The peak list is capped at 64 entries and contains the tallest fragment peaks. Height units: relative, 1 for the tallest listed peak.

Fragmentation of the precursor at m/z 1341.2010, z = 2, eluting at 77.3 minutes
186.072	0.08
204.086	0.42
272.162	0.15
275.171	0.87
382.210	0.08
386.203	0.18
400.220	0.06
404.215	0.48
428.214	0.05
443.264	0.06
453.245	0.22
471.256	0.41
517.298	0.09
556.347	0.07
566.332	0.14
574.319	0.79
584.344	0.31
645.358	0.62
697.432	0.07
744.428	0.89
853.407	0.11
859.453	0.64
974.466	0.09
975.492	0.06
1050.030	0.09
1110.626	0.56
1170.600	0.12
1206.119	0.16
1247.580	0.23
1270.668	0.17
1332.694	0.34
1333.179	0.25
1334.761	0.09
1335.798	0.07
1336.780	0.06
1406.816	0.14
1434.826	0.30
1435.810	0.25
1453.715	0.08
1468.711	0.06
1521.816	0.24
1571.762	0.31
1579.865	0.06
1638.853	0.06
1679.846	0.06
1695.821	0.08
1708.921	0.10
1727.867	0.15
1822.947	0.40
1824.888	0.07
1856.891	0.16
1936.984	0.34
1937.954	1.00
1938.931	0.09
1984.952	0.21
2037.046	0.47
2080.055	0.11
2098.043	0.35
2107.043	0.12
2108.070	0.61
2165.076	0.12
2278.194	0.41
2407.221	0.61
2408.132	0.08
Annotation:
b3 272.162
y3 275.171
b5-H2O 382.210
y4-H2O 386.203
b5 400.220
y4 404.215
a6 443.264
b6-H2O 453.245
b6 471.256
y5 517.298
a7 556.347
b7-H2O 566.332
y6 574.319
b7 584.344
y7 645.358
b8 697.432
y8 744.428
y9 859.453
y10 974.466
b11 1110.626
y12 1247.580
p-NH3^2 1332.694
a14 1406.816
b14 1434.826
b15 1521.816
y15 1571.762
y16 1727.867
b17 1822.947
y17 1856.891
b18 1937.954
y18 1984.952
b19 2037.046
y19-H2O 2080.055
y19 2098.043
b20 2108.070
b21 2165.076
b22 2278.194
b23 2407.221
Sequence: SALAGAILQERPNISWDDVAGLEGAK
Confidence in the match: 99%
Alternative assignments: -
Elemental formula: C117H189N33O39
Precursor mass error: +2.0 ppm
Matched intensity: 80%
Backbone bonds with an ion: 18 of 25
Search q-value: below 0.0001
From protein: vesicle-fusing ATPase (SMACR_07470, A0A8S8ZIG2)
Protein positions: 123-148
Species: Sordaria macrospora
Stretches of unproven order: S1-L3, A4-G5, P12-I14, G24-K26

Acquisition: The analysed material came from Sordaria macrospora. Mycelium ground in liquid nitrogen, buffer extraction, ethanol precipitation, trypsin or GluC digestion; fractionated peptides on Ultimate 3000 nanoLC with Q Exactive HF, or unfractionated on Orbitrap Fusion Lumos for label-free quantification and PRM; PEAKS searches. Experimental condition: strain: R19027 (wild type); genotype: wild type; genome: PRJNA391581; material: mycelium; time: 7 days; medium: BMM liquid medium; method: trypsin digestion, pH 8. Cleavage enzyme: trypsin.